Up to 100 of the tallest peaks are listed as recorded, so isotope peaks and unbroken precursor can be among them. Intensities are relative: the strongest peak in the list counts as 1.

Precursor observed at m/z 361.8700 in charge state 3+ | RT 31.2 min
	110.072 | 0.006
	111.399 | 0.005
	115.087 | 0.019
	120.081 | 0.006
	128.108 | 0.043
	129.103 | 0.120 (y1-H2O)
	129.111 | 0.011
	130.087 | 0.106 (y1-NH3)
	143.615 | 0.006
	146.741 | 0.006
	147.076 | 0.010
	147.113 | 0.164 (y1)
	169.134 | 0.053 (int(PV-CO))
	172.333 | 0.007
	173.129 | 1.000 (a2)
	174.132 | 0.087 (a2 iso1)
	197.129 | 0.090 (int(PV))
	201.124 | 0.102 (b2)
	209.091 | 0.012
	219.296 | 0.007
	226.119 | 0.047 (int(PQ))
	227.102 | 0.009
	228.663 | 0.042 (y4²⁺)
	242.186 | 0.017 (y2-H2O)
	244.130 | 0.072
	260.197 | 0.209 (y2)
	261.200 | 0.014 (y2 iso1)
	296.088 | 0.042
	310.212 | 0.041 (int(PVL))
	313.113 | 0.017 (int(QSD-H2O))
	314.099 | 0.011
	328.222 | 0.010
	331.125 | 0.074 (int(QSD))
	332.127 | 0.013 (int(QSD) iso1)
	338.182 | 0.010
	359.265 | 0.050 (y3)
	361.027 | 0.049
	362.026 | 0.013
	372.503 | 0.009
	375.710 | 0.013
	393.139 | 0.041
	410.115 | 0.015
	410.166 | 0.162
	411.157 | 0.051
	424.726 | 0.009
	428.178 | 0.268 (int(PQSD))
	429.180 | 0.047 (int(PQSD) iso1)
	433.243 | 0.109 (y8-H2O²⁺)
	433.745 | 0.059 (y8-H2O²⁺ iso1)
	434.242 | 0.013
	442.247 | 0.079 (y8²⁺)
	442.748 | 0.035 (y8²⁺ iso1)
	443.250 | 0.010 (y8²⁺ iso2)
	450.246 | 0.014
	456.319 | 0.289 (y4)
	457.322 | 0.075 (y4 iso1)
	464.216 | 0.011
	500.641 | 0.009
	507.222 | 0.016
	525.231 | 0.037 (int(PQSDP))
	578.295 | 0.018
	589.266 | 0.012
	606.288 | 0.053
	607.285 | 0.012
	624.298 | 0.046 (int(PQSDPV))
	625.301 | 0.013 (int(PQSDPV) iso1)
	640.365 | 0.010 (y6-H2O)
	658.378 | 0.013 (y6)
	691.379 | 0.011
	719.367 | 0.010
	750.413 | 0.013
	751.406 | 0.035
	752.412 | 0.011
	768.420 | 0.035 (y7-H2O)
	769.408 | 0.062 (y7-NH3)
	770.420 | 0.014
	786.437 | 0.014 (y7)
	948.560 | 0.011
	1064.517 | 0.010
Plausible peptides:
- SLPQSDPVLK, 0.90
Elemental formula: C48H82N12O16; Precursor mass error: -8.3 ppm; Explained intensity: 79%; Cleavages seen: 7 of 9; Organism: Homo sapiens; Precursor neutral mass: 1082.588 Da; Residues whose order the peaks leave open: S1-L2, S5-D6

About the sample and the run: The sample originates from Homo sapiens. Protease: trypsin. For these spectra the fragmentation method was HCD.